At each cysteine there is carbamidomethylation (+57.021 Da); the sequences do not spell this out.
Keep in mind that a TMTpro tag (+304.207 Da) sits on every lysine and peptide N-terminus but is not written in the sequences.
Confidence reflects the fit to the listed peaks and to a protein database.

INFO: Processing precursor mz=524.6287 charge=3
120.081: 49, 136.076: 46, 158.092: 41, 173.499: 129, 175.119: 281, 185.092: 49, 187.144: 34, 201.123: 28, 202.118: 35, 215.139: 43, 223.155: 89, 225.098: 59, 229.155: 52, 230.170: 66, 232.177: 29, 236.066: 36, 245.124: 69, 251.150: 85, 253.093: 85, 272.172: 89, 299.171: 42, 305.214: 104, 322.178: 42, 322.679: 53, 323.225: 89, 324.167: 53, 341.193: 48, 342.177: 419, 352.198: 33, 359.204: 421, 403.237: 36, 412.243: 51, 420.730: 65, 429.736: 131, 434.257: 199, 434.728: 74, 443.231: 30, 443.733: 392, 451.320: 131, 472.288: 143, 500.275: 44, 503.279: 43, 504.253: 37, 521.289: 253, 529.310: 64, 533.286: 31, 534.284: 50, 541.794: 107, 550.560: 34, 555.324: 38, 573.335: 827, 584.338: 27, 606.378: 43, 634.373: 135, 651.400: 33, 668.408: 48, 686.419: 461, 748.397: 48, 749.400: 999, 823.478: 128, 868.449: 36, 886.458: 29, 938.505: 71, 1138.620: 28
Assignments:
mz,ion
175.119,y1 +R
359.204,y3 +PS
472.288,y4 +I
573.335,y5 +T
686.419,y6 +L
823.478,y7 +H
412.243,y7²⁺
938.505,y8 +D
1138.620,y10 +SI
434.257,b1 +E
521.289,b2 +S
634.373,b3 +I
749.400,b4 +D
886.458,b5 +H
443.733,b5²⁺
500.275,b6²⁺ +L
158.092,y1-NH3
245.124,y2-NH3
341.193,y3-H2O
342.177,y3-NH3
555.324,y5-H2O
668.408,y6-H2O
403.237,y7-H2O²⁺
503.279,b2-H2O
868.449,b5-H2O
434.728,b5-H2O²⁺
541.794,b7-H2O²⁺
606.378,a3
185.092,int PS
187.144,int LT-CO
201.123,int SI
215.139,int LT
223.155,int HL-CO
225.098,int DH-CO
251.150,int HL
253.093,int DH
352.198,int HLT
305.214,intact tag
Candidates: {"ESIDHLTIPSR": "99%"}
Modifications: only the fixed ones
Chemical formula: C62[13C]7H115N17[15N]2O22
Mass error: +0.2 ppm
Share of listed intensity explained: 80%
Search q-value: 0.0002
Protein: Isoleucine--tRNA ligase, cytoplasmic (Iars1, F1LS86)
Protein positions: 501-511
Species: Rattus norvegicus
Order not shown by the fragments: P9-S10

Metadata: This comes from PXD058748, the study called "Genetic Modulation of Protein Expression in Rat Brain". The sample originates from Rattus norvegicus. Recorded for this sample: material: whole brain. Protein digestion was performed with trypsin. The instrument was Orbitrap Fusion, and the fragmentation method was HCD.